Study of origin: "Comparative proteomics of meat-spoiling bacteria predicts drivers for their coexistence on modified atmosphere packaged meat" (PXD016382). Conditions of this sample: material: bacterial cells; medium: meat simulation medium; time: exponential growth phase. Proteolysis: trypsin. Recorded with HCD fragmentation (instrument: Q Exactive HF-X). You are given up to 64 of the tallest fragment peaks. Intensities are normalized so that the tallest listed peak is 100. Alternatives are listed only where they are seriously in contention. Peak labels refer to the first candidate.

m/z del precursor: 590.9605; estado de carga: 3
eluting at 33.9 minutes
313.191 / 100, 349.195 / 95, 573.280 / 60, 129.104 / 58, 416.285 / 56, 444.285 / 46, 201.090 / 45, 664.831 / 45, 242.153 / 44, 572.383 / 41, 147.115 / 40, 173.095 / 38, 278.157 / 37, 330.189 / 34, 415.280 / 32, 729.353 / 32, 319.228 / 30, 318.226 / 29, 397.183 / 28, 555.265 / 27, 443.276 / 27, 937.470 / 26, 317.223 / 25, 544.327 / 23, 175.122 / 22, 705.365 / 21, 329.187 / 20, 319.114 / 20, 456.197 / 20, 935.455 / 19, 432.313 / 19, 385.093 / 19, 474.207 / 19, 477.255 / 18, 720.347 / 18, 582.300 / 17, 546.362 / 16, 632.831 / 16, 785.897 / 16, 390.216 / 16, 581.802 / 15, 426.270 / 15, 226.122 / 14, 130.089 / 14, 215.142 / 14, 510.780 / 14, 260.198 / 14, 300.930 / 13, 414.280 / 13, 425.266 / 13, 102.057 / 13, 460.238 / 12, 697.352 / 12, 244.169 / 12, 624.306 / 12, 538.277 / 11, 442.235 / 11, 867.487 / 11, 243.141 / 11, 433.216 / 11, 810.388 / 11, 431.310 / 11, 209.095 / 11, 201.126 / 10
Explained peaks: imm E at 102.057; a2 at 173.095; y1 at 175.122; b2 at 201.090; y5 at 544.327; y13-CH4SO^2 at 632.831; y13^2 at 664.831; y14-CH4SO^2 at 697.352; y14-H2O^2 at 720.347; y14^2 at 729.353; y15^2 at 785.897; y8 at 867.487
First choice: AEIEGEM(+15.99)GASHVGLQAR
Assignment confidence: high, 90%
Modifications: oxidation on M7
Molecular formula: C72H119N23O27S
Monoisotopic mass: 1769.8366 Da
Error: +13.0 ppm
Bond coverage: 6 of 16
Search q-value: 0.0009
Source protein: Protein RecA (recA, A0AAW8R8I8)
Species: Carnobacterium divergens